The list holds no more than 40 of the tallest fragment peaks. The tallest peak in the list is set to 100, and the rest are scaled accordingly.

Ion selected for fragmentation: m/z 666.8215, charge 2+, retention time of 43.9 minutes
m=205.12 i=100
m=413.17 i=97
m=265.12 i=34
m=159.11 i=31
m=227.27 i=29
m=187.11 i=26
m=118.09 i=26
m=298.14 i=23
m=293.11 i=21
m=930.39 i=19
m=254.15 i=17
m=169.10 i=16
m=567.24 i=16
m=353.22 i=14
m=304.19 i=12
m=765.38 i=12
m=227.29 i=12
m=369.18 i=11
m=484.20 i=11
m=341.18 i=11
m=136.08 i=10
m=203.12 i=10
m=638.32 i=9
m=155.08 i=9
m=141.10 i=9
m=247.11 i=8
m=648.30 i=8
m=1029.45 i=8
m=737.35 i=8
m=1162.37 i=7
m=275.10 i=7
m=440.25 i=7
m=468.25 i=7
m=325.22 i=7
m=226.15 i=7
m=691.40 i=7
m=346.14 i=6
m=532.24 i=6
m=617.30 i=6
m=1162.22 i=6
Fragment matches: 118.09: y1 +V | 205.12: y2 +S | 304.19: y3 +V | 293.11: b2 +EY | 532.24: b5 +APA | 930.39: b9 | 1029.45: b10 +V | 187.11: y2-H2O | 275.10: b2-H2O | 346.14: b3-H2O | 265.12: a2 | 254.15: PGV internal | 298.14: PAE internal | 353.22: PGVV internal | 369.18: APAE internal | 413.17: PAED internal | 440.25: PGVVS internal | 567.24: PAEDPG internal | 136.08: imm Y
Matches:
- EYAPAEDPGVVSV: firm, 99%
PTMs: none | Precursor error: +3.0 ppm | Share of listed intensity explained: 67% | Bonds covered: 6 of 12 | Measured neutral mass: 1331.628 Da | Stretches of unproven order: E1-Y2, A3-A5, E6-G9

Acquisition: The proteins had been digested by trypsin. Fragmentation mode: HCD.